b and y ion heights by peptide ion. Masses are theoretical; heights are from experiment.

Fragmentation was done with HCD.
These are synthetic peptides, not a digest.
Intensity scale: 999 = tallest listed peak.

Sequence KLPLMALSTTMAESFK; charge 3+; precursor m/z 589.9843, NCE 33
147.113	999	y1
294.181	270	y2
381.213	434	y3
581.293	705	y5
654.401	311	b6
712.333	317	y6
767.485	255	b7
813.381	413	y7
1001.461	553	y9

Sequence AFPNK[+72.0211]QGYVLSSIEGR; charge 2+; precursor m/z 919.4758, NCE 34
175.119	85	y1
219.113	36	b2
232.140	193	y2
316.166	72	b3
361.183	105	y3
474.267	39	y4
561.299	126	y5
630.325	53	b5
648.331	339	y6
704.875	17	y12²⁺
758.383	20	b6
761.415	426	y7
810.423	343	y14²⁺
860.484	354	y8
883.957	19	y15²⁺
978.468	16	b8
1023.547	184	y9
1080.568	999	y10
1190.620	57	b10
1208.627	572	y11
1408.743	218	y12
1522.786	125	y13
1619.839	168	y14

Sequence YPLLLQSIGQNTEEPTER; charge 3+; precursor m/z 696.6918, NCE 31
175.119	917	y1
251.635	190	y4²⁺
261.123	130	b2
304.162	190	y2
374.207	221	b3
405.209	117	y3
431.201	80	y7²⁺
487.292	128	b4
502.262	999	y4
600.376	183	b5
631.305	577	y5
728.434	204	b6
760.347	465	y6
815.466	245	b7
861.395	293	y7
975.438	174	y8
985.572	68	b9
1103.496	64	y9
1113.630	88	b10
1160.518	80	y10

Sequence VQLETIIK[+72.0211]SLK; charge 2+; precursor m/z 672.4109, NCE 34
147.113	93	y1
228.134	999	b2
260.197	36	y2
341.218	123	b3
347.229	203	y3
470.261	19	b4
547.345	338	y4
660.429	329	y5
684.393	11	b6
773.513	150	y6
874.561	405	y7
1003.603	469	y8
1116.688	837	y9
1244.746	17	y10

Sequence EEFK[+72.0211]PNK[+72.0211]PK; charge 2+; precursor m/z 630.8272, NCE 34
147.113	285	y1
244.166	633	y2
259.092	162	b2
428.250	48	y6²⁺
444.282	107	y3
558.325	52	y4
655.377	999	y5
855.493	110	y6
1002.562	67	y7
1017.489	24	b7

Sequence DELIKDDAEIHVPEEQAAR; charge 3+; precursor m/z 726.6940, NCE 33
175.119	88	y1
245.077	192	b2
358.161	136	b3
400.698	55	y7²⁺
445.252	30	y4
450.233	19	y8²⁺
471.245	20	b4
518.762	14	y9²⁺
574.294	60	y5
575.304	19	y10²⁺
640.312	166	b11²⁺
675.344	12	y12²⁺
689.846	41	b12²⁺
703.337	20	y6
714.367	23	b6
732.857	22	y13²⁺
790.371	40	y14²⁺
800.390	999	y7
854.418	106	y15²⁺
867.415	49	b15²⁺
899.458	175	y8
910.961	33	y16²⁺
967.503	25	y17²⁺
1029.474	95	b9
1036.517	88	y9
1142.558	158	b10
1149.601	33	y10
1279.616	14	b11

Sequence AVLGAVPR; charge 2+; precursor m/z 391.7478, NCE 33
171.113	360	b2
175.119	245	y1
272.172	199	y2
306.695	7	y6²⁺
341.218	20	b4
371.240	112	y3
442.277	169	y4
499.299	999	y5
612.383	799	y6

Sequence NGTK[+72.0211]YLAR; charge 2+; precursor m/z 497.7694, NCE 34
172.072	108	b2
175.119	371	y1
246.156	261	y2
273.119	39	b3
359.240	339	y3
361.713	84	y5²⁺
412.237	41	y6²⁺
522.303	999	y4
722.420	604	y5
820.420	20	b7
823.467	235	y6
880.489	145	y7